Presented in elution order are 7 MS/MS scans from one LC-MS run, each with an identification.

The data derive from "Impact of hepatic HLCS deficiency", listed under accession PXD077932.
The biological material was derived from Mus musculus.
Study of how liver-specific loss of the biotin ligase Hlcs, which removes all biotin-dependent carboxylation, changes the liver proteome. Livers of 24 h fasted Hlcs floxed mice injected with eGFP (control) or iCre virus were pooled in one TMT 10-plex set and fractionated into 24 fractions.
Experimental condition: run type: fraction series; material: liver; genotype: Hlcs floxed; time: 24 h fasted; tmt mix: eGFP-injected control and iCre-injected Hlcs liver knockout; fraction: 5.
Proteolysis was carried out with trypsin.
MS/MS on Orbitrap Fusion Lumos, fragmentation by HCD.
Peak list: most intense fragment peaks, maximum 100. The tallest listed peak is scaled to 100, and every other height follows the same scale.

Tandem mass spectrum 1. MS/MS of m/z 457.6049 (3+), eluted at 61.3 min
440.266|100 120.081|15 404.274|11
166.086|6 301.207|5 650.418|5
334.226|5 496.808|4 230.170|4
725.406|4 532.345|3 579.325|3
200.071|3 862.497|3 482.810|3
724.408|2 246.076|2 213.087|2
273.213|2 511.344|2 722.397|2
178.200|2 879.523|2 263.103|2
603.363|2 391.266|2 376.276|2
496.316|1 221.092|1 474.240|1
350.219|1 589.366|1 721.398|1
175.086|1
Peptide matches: {"(+229.16)-APIRPDIVNF": "99%"}
Ions assigned: 120.08 is imm(F), 166.09 is y1+, 213.09 is int(PD), 230.17 is whole tag, 263.10 is y2-NH3+, 273.21 is a1+, 301.21 is b1+, 334.23 is b4++, 440.27 is b6++, 496.81 is b7++, 511.34 is b3+, 579.33 is int(PIRPD), 603.36 is b9++, 650.42 is b4-NH3+, 862.50 is b6-NH3+, 879.52 is b6+

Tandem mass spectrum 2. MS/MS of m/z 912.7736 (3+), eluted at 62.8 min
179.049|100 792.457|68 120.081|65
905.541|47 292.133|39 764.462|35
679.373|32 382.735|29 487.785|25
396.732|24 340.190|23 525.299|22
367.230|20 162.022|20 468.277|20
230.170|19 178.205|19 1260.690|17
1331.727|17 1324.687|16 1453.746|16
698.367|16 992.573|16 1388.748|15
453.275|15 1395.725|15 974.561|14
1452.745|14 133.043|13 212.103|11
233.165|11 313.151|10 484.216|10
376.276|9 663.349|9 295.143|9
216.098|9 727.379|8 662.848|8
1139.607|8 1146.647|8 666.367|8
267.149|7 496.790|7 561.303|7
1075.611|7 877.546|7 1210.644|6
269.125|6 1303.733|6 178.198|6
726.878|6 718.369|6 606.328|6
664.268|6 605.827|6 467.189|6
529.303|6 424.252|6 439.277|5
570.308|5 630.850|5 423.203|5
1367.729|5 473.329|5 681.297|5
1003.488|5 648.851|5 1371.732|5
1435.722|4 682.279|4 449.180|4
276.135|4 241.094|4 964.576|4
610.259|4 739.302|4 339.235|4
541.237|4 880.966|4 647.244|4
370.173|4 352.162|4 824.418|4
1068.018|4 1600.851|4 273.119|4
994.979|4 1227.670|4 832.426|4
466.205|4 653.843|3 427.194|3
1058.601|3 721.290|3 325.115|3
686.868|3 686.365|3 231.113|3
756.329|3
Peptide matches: {"(+229.16)-HTGPGILSM(+15.99)ANAGPNTNGSQFFIC(+57.02)": "99%"}
Ions assigned: 120.08 is imm(F), 133.04 is imm(C(cam)), 179.05 is y1+, 212.10 is int(PN), 216.10 is int(NT), 230.17 is whole tag, 267.15 is int(FF-CO), 269.13 is int(GPN), 273.12 is int(TNG), 276.14 is int(QF), 292.13 is y2+, 295.14 is int(FF), 313.15 is int(PNT), 339.24 is a1+, 340.19 is b5++, 367.23 is b1+, 370.17 is int(GPNT), 396.73 is b6++, 423.20 is int(QFF), 427.19 is int(PNTN), 453.28 is b7++, 468.28 is b2+, 484.22 is int(PNTNG), 487.79 is b8-H2O++, 496.79 is b8++, 525.30 is b3+, 561.30 is b9-H2O++, 570.31 is b9++, 605.83 is b10++, 606.33 is b10++ iso1, 653.84 is b11-H2O++, 662.85 is b11++, 663.35 is b11++ iso1, 679.37 is b5+, 698.37 is b12++, 718.37 is b13-NH3++, 726.88 is b13++, 727.38 is b13++ iso1, 764.46 is a6+, 792.46 is b6+, 832.43 is b15++, 877.55 is a7+, 905.54 is b7+, 964.58 is a8+, 974.56 is b8-H2O+, 992.57 is b8+, 1003.49 is b19-NH3++, 1075.61 is b9-CH4SO+, 1139.61 is b9+, 1146.65 is b10-CH4SO+, 1210.64 is b10+, 1260.69 is b11-CH4SO+, 1324.69 is b11+, 1331.73 is b12-CH4SO+, 1367.73 is a12+, 1388.75 is b13-CH4SO+, 1395.73 is b12+, 1435.72 is b13-NH3+, 1452.75 is b13+, 1453.75 is b13+ iso1

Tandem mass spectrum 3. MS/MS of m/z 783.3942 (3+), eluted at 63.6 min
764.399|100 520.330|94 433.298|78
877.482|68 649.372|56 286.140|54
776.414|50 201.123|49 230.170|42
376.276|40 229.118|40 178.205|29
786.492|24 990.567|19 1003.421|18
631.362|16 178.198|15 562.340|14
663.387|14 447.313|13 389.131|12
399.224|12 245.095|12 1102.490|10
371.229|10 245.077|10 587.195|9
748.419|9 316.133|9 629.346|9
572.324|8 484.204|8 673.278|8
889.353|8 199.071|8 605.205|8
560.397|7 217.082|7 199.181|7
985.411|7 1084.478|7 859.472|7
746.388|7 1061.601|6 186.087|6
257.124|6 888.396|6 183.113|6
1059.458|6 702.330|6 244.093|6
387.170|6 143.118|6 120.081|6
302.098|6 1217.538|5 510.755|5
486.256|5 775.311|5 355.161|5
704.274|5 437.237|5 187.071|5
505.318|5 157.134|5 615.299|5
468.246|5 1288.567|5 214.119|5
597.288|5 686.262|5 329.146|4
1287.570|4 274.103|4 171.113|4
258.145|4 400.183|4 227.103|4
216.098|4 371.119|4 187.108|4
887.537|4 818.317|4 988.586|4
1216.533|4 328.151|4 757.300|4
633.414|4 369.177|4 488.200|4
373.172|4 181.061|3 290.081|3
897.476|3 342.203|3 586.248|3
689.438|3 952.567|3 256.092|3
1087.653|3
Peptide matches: {"DLGLSESGEDVNAAILDESGK(+229.16)": "99%"}
Ions assigned: 143.12 is int(LG-CO), 171.11 is int(LG), 186.09 is int(NA), 187.07 is int(GE), 199.07 is int(SE-H2O), 201.12 is a2+, 214.12 is int(VN), 217.08 is int(SE), 229.12 is b2+, 230.17 is whole tag, 245.08 is int(ED), 256.09 is int(ESG-H2O), 257.12 is int(NAA), 258.15 is a3+, 274.10 is int(ESG), 286.14 is b3+, 302.10 is int(GED), 329.15 is int(DVN), 342.20 is int(ILD), 371.23 is a4+, 376.28 is y1+, 389.13 is int(SGED), 399.22 is b4+, 400.18 is int(DVNA), 433.30 is y2+, 468.25 is b5-H2O+, 486.26 is b5+, 520.33 is y3+, 597.29 is b6-H2O+, 615.30 is b6+, 631.36 is y4-H2O+, 649.37 is y4+, 702.33 is b7+, 746.39 is y5-H2O+, 764.40 is y5+, 859.47 is y6-H2O+, 877.48 is y6+, 888.40 is b9+, 985.41 is b10-H2O+, 990.57 is y7+, 1003.42 is b10+, 1061.60 is y8+, 1084.48 is b11-H2O+, 1102.49 is b11+, 1216.53 is b12+, 1217.54 is b12+ iso1, 1287.57 is b13+, 1288.57 is b13+ iso1

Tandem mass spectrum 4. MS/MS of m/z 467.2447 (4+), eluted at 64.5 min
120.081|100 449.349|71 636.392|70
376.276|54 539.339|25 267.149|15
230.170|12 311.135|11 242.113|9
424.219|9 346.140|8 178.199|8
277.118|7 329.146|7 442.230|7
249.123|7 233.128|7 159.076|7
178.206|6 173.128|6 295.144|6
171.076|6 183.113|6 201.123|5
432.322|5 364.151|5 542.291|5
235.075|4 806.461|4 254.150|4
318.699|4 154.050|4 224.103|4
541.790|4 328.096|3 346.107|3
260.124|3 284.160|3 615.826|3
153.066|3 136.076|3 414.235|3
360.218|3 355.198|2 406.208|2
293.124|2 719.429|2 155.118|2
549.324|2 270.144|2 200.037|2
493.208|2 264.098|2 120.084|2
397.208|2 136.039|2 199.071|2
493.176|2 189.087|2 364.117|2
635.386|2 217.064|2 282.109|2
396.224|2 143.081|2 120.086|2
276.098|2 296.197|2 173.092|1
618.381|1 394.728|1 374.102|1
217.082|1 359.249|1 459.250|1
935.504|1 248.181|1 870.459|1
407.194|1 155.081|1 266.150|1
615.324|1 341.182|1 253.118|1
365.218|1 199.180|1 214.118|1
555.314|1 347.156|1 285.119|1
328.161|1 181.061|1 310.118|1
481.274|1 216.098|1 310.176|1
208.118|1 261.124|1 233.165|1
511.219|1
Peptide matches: {"ISATSIFFESM(+15.99)PYK(+229.16)": "85%"}
Ions assigned: 120.08 is imm(F), 136.08 is imm(Y), 155.08 is int(AT-H2O), 159.08 is int(SA), 171.08 is int(TS-H2O), 173.09 is int(AT), 173.13 is a2+, 183.11 is b2-H2O+, 189.09 is int(TS), 199.07 is int(ES-H2O), 201.12 is b2+, 217.06 is int(SM(+15.99)-H2O), 217.08 is int(ES), 230.17 is whole tag, 233.13 is int(PY-CO), 235.08 is int(SM(+15.99)), 242.11 is int(SAT-H2O), 249.12 is int(FE-CO), 254.15 is b3-H2O+, 260.12 is int(SAT), 261.12 is int(PY), 267.15 is int(FF-CO), 277.12 is int(FE), 295.14 is int(FF), 318.70 is y3++, 346.11 is int(ESM(+15.99)-H2O), 346.14 is int(FES-H2O), 347.16 is int(SATS), 355.20 is b4-H2O+, 359.25 is y1-NH3+, 364.12 is int(ESM(+15.99)), 364.15 is int(FES), 376.28 is y1+, 442.23 is b5-H2O+, 511.22 is int(FFES), 539.34 is y2+, 555.31 is b6-H2O+, 618.38 is y3-H2O+, 636.39 is y3+, 719.43 is y4-CH4SO+, 806.46 is y5-CH4SO+, 870.46 is y5+, 935.50 is y6-CH4SO+

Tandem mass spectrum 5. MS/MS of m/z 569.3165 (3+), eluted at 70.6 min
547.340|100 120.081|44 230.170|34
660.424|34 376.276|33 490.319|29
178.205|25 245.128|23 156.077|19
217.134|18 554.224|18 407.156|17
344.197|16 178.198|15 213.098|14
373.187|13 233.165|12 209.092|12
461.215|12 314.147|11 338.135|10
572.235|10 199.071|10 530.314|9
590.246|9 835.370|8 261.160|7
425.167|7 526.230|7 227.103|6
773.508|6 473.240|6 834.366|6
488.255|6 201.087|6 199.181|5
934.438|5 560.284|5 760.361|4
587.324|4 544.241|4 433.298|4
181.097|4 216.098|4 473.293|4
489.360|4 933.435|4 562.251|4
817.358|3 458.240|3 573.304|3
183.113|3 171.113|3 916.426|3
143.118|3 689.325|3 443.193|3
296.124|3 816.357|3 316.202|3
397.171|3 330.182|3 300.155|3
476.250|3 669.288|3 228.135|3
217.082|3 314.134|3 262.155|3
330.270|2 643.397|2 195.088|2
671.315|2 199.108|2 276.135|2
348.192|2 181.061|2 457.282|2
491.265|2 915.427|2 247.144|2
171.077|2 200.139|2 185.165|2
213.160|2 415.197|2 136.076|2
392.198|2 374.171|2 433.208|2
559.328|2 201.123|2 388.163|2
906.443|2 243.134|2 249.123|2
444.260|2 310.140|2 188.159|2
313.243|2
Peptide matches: {"EPESFPFVILGNK(+229.16)": "99%"}
Ions assigned: 120.08 is imm(F), 143.12 is int(LG-CO), 171.11 is int(LG), 185.17 is int(VI-CO), 199.07 is int(ES-H2O), 199.11 is a2+, 209.09 is b2-H2O+, 213.16 is int(VI), 217.08 is int(ES), 217.13 is int(FP-CO), 227.10 is b2+, 230.17 is whole tag, 245.13 is int(FP), 247.14 is int(FV), 296.12 is int(PES-H2O), 314.13 is int(PES), 338.14 is b3-H2O+, 344.20 is int(PFV), 376.28 is y1+, 392.20 is int(FPF), 425.17 is b4-H2O+, 457.28 is int(PFVI), 473.29 is y2-NH3+, 490.32 is y2+, 491.27 is int(FPFV), 530.31 is y3-NH3+, 547.34 is y3+, 562.25 is a5+, 572.24 is b5-H2O+, 590.25 is b5+, 643.40 is y4-NH3+, 660.42 is y4+, 669.29 is b6-H2O+, 773.51 is y5+, 816.36 is b7-H2O+, 834.37 is b7+, 915.43 is b8-H2O+, 933.44 is b8+

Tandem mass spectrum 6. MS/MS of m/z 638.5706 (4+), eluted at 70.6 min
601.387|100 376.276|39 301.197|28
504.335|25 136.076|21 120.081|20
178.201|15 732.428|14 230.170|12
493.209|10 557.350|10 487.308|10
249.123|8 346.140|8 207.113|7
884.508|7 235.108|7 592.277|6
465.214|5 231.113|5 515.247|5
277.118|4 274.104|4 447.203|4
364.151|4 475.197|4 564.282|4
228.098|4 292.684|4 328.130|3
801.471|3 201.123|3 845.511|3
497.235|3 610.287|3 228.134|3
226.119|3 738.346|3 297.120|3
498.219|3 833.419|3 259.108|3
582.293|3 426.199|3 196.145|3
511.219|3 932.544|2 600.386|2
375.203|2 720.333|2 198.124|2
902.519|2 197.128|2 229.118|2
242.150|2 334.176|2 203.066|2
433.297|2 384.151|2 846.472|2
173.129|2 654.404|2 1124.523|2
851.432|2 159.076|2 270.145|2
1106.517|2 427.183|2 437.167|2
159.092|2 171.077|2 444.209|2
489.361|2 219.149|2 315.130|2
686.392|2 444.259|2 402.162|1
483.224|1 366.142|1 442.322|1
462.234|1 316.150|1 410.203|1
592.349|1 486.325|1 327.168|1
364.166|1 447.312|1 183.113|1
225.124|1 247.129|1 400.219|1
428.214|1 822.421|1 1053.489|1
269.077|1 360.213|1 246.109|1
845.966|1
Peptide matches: {"EFSFVQLSDAYSTGSSLMPQK(+229.16)": "99%"}
Ions assigned: 120.08 is imm(F), 136.08 is imm(Y), 159.08 is int(TG), 173.13 is int(LS-CO), 183.11 is int(LS-H2O), 198.12 is int(PQ-CO), 201.12 is int(LS), 203.07 is int(SD), 207.11 is int(FS-CO), 226.12 is int(PQ), 228.10 is int(STG-H2O), 228.13 is int(VQ), 230.17 is whole tag, 235.11 is int(FS), 242.15 is int(QL), 246.11 is int(STG), 249.12 is a2+, 259.11 is b2-H2O+, 274.10 is int(SDA), 277.12 is b2+, 292.68 is y3-NH3++, 301.20 is y3++, 316.15 is int(LSD), 334.18 is int(SFV), 346.14 is b3-H2O+, 364.15 is b3+, 375.20 is int(FVQ), 376.28 is y1+, 437.17 is int(SDAY), 444.21 is int(QLSD), 462.23 is int(SFVQ), 483.22 is a4+, 486.33 is y2-H2O+, 487.31 is y2-NH3+, 493.21 is b4-H2O+, 504.34 is y2+, 511.22 is b4+, 582.29 is a5+, 592.28 is b5-H2O+, 601.39 is y3+, 610.29 is b5+, 720.33 is b6-H2O+, 732.43 is y4+, 738.35 is b6+, 833.42 is b7-H2O+, 845.51 is y5+, 851.43 is b7+, 932.54 is y6+, 1053.49 is b9+, 1106.52 is b10-H2O+, 1124.52 is b10+

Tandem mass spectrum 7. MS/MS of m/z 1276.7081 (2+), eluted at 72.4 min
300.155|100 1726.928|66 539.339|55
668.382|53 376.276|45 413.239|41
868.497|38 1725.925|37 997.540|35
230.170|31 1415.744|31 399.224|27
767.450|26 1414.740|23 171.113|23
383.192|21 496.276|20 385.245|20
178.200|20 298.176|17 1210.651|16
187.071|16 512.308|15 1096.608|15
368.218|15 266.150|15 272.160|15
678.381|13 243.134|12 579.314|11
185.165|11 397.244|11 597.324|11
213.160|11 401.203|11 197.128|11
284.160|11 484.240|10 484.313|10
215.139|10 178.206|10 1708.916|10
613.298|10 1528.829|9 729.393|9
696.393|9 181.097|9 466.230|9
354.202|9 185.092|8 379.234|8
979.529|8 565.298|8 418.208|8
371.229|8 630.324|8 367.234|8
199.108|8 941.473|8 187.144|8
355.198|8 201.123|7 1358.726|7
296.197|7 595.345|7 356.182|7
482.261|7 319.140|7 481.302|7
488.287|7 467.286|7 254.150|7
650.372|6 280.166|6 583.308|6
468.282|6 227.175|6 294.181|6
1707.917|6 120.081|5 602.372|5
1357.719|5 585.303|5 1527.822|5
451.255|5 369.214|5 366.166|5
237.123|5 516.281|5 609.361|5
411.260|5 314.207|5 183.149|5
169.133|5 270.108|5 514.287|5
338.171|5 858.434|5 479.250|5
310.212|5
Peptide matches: {"LGEIVTTIPTIGFNVETVEYK(+229.16)": "99%"}
Ions assigned: 120.08 is imm(F), 171.11 is b2+, 181.10 is int(PT-H2O), 185.17 is int(IV-CO), 187.07 is int(GE), 187.14 is int(TI-CO), 197.13 is int(TI-H2O), 199.11 is int(PT), 201.12 is int(VT), 213.16 is int(IV), 215.14 is int(TI), 230.17 is whole tag, 243.13 is int(EI), 272.16 is a3+, 296.20 is int(IVT-H2O), 300.16 is b3+, 314.21 is int(IVT), 319.14 is int(GFN), 369.21 is int(PTIG), 376.28 is y1+, 385.25 is a4+, 399.22 is int(GEIV), 413.24 is b4+, 418.21 is int(GFNV), 484.31 is a5+, 512.31 is b5+, 516.28 is int(PTIGF), 539.34 is y2+, 595.35 is b6-H2O+, 630.32 is int(PTIGFN), 650.37 is y3-H2O+, 668.38 is y3+, 696.39 is b7-H2O+, 767.45 is y4+, 868.50 is y5+, 979.53 is y6-H2O+, 997.54 is y6+, 1096.61 is y7+, 1210.65 is y8+, 1357.72 is y9+, 1358.73 is y9+ iso1, 1414.74 is y10+, 1415.74 is y10+ iso1, 1527.82 is y11+, 1528.83 is y11+ iso1, 1707.92 is y13-H2O+, 1708.92 is y13-H2O+ iso1, 1725.93 is y13+, 1726.93 is y13+ iso1